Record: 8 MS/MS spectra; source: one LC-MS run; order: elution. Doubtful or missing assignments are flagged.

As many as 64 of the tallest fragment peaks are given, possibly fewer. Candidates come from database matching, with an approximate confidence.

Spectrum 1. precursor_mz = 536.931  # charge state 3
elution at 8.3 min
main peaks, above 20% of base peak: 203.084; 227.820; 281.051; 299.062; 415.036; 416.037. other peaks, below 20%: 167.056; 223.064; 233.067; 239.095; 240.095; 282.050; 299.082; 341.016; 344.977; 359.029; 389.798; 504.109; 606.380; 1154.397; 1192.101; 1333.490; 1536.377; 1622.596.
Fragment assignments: nothing assigned
Top candidate: unidentified

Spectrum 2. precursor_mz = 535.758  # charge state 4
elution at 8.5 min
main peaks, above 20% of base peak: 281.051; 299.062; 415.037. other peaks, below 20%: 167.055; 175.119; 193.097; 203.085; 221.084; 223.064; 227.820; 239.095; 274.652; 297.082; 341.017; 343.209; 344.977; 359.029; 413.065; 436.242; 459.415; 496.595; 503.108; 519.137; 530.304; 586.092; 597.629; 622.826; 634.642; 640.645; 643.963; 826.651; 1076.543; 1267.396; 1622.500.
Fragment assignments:
y17 3+	640.645
b2-H2O	203.085
a2	193.097
y16 3+	597.629
y6 2+	343.209
y13 3+	496.595
y8 2+	436.242
y11 2+	622.826
y1	175.119
Top candidate: GYETSDSRFPEGETRPVGR
Est. probability: 0.85
Mods: none; Cleavages seen: 7 of 18

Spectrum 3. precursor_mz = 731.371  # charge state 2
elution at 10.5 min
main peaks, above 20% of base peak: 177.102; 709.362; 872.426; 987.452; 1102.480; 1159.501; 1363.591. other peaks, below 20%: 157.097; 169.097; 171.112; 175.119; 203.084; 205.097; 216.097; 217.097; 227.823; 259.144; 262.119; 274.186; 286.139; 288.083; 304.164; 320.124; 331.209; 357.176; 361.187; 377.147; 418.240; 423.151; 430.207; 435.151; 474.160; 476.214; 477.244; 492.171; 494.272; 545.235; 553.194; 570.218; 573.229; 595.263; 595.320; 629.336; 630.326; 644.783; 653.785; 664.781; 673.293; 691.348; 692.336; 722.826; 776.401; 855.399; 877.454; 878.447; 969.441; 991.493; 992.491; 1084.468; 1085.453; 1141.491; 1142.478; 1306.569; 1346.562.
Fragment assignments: nothing assigned
Top candidate: not identified
Several fragments fit a peptide of similar m/z: VGFGDDYNTYGVR (2+, m/z 731.83): b2 157.097, y1 175.119, y2 274.186, b3 304.164, y3 331.209, b4 361.187, b5 476.214, y4 494.272, y5 595.320, y6 709.362, y7 872.426, y8 987.452, y9 1102.480, y10 1159.501, y11 1306.569, y12 1363.591

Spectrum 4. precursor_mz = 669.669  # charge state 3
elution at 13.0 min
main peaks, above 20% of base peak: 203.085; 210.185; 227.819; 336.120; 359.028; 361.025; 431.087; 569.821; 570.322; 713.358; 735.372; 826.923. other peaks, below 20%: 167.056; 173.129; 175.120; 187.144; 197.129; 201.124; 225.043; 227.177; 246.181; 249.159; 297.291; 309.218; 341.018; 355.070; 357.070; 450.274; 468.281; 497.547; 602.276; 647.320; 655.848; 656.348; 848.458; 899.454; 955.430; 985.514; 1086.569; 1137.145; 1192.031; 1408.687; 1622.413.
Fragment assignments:
y7	735.372
b3	336.120
y10	1086.569
y8	848.458
y9	985.514
Top candidate: GDYILLDMTHLGADTIMK
Est. probability: 0.90
Mods: none; Cleavages seen: 5 of 17

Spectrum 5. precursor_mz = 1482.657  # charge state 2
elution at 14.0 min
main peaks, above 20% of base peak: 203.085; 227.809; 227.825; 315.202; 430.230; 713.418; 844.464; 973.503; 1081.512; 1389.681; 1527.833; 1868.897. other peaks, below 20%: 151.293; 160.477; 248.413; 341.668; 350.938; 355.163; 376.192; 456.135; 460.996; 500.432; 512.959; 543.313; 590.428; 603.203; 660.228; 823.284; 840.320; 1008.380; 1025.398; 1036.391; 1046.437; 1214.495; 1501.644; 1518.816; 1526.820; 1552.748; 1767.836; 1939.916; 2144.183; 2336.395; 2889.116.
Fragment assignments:
y3	315.202
y4	430.230
y13	1389.681
y17	1868.897
y7	713.418
y8	844.464
y9	973.503
y18	1939.916
y5	543.313
y14	1552.748
y16	1767.836
Top candidate: NGEGNFGYNAATSQYGDMLEMGILDPAK via the M+1 peak
Est. probability: 0.90
Mods: none; Cleavages seen: 11 of 27

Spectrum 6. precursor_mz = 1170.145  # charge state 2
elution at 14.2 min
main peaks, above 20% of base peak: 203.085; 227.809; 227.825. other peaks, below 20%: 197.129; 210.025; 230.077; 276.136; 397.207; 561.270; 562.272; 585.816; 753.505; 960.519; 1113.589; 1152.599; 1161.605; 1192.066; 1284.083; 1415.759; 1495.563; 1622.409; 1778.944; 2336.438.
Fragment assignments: nothing assigned
Top candidate: unidentified

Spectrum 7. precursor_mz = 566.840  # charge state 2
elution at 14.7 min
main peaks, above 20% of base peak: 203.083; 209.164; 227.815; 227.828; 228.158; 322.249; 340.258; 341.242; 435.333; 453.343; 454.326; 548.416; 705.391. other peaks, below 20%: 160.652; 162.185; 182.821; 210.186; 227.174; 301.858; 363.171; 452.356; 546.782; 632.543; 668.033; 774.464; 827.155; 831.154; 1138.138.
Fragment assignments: nothing assigned
Top candidate: no confident match

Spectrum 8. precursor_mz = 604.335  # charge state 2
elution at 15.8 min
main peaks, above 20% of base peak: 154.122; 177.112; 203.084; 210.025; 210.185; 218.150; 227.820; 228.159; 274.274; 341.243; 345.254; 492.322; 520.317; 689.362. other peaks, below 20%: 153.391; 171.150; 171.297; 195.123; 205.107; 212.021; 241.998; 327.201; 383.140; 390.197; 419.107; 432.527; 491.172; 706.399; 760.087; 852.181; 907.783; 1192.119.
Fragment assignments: nothing assigned
Top candidate: none found

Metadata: The peptides result from digestion with trypsin. Source instrument: Orbitrap Exploris 240.